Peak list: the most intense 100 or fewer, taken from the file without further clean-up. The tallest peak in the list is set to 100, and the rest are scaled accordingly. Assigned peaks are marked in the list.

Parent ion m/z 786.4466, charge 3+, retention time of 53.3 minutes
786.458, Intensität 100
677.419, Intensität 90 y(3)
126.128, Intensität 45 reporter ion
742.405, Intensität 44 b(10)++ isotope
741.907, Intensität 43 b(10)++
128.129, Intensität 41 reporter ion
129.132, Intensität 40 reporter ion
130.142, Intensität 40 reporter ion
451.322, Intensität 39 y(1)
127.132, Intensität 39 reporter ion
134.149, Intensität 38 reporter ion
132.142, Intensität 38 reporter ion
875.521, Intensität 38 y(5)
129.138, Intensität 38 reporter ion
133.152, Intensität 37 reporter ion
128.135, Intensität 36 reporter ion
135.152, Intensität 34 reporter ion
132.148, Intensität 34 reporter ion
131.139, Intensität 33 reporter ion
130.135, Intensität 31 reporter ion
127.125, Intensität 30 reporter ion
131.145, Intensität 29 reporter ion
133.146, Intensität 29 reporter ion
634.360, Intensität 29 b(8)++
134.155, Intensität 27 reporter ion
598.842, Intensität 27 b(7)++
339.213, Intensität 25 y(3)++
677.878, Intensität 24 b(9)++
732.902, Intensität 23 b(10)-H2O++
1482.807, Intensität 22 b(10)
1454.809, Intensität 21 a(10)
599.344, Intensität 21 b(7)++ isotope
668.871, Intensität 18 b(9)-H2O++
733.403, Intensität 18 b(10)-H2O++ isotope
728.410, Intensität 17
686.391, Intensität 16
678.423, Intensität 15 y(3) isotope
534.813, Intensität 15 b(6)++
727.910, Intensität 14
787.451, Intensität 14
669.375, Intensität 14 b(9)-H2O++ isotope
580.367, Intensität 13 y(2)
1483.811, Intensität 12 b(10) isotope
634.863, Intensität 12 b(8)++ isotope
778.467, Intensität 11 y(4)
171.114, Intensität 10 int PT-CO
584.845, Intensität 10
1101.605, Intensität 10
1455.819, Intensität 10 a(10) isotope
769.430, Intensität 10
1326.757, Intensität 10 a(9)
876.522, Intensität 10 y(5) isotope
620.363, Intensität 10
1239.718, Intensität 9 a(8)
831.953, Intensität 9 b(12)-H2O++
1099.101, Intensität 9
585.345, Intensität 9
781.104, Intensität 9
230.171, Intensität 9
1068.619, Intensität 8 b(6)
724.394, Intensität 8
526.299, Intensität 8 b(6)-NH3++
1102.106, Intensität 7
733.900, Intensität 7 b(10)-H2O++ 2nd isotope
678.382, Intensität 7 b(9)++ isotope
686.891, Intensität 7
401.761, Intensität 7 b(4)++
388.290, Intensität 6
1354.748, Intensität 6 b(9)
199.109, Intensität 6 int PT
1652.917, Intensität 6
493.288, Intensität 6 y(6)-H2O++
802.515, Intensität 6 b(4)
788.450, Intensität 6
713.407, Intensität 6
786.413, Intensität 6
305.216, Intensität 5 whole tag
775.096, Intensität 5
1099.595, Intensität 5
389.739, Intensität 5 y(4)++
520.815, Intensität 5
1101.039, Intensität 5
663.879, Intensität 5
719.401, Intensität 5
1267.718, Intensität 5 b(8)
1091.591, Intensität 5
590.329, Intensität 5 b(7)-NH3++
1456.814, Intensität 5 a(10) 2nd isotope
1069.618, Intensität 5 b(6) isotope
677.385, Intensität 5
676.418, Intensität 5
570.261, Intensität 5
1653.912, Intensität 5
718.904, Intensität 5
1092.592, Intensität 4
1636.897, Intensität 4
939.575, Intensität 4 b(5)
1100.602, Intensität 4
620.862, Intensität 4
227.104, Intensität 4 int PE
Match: [TMTpro]-LRVEHEQASQPTPEK[TMTpro], probability 0.99
Mods: a TMTpro tag on the N-terminus and a TMTpro tag on K15; Formula: C90[13C]14H171N25[15N]4O32; Theoretical neutral mass: 2356.2996 Da; Error: +7.8 ppm; Matched intensity: 79%; Protein match: Dystrobrevin alpha (Dtna, Q9D2N4); Location: 490-504

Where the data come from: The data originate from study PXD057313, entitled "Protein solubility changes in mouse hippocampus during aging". Taxonomy: Mus musculus. Experimental condition: run type: fraction series; material: hippocampus; fraction: 40. The protein sample was treated with trypsin for digestion. The measurements used Orbitrap Exploris 480 as the mass spectrometer and HCD for fragmentation.